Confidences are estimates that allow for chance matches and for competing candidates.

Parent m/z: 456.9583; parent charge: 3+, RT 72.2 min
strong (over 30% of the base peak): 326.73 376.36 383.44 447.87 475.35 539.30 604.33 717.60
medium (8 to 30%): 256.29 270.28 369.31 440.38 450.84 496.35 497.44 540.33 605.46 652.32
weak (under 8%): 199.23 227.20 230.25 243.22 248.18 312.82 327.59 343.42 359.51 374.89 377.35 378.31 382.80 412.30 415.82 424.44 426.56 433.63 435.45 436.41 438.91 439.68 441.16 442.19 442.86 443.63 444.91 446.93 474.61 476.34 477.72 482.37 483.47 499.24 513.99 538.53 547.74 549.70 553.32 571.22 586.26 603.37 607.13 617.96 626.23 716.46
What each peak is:
mz,ion
376.36,y1 +K(tmt)
475.35,y2 +V
604.33,y3 +E
717.60,y4 +L
539.30,b3 +(tmt)-ATH
270.28,b3 2+
652.32,b4 +L
326.73,b4 2+
383.44,b5 2+ +L
447.87,b6 2+ +E
497.44,b7 2+ +V
377.35,y1 isotope
476.34,y2 isotope
540.33,b3 isotope
605.46,y3 isotope
Proposed peptides:
#1 (tmt)-ATHLLEVK(tmt)	98%
PTMs: a TMT 6/10/11-plex tag on the N-terminus and a TMT 6/10/11-plex tag on K8
Formula: C57[13C]8H111N13[15N]2O16
Calculated monoisotopic mass: 1367.8542 Da
Backbone bonds with an ion: 5 of 7
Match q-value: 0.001
Residues whose order the peaks leave open: A1-H3

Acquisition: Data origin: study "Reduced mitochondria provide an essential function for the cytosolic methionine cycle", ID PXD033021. Source species: Paratrimastix pyriformis. Recorded for this sample: material: cells; tmt channels: differential centrifugation subcellular fractions (LOPIT). Digestion enzyme: trypsin. Fragmentation by CID; spectra measured on Orbitrap Fusion. The fragment scans are low resolution (about ±0.5 m/z).